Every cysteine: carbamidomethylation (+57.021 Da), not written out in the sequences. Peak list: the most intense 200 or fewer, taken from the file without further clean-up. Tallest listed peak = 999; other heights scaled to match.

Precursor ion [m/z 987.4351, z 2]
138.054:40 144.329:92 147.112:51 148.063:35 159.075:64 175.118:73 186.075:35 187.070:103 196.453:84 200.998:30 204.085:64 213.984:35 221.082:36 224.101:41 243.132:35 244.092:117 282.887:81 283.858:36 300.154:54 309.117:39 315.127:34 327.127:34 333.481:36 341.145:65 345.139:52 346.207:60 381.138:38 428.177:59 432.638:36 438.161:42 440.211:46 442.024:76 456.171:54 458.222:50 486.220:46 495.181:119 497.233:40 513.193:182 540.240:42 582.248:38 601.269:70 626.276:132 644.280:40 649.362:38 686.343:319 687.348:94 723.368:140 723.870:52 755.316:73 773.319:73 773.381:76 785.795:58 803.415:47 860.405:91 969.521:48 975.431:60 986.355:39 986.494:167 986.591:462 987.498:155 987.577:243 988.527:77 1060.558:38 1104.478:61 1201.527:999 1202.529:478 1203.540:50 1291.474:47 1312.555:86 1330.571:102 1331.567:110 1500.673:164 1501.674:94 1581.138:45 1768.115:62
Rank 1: EGTGEGLEPEDSSPQDAQK (prob. 99%)
Backbone bonds with an ion: 12 of 18 | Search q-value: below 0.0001 | Neutral mass: 1972.856 Da
Fragment ions: 147.11 [y1], 159.08 [a2], 187.07 [b2], 243.13 [internal LE], 244.09 [internal QD], 300.15 [internal EGL], 315.13 [internal QDA], 327.13 [b4-H2O], 341.15 [internal PQD], 345.14 [b4], 346.21 [y3], 428.18 [internal SPQD], 456.17 [b5-H2O], 513.19 [b6-H2O], 540.24 [internal PQDAQ], 601.27 [y11++], 626.28 [b7-H2O], 644.28 [b7], 686.34 [y6], 687.35 [y6 iso1], 755.32 [b8-H2O], 773.32 [b8], 773.38 [y7], 860.41 [y8], 975.43 [y9], 1104.48 [y10], 1201.53 [y11], 1202.53 [y11 iso1], 1203.54 [y11 iso2], 1312.56 [y12-H2O], 1330.57 [y12], 1331.57 [y12 iso1], 1500.67 [y14], 1501.67 [y14 iso1]

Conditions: Sample origin: Sparus aurata. Experimental condition: material: skin mucus; treatment: hypoxia. The digesting enzyme was trypsin. The instrument in this experiment was Q Exactive.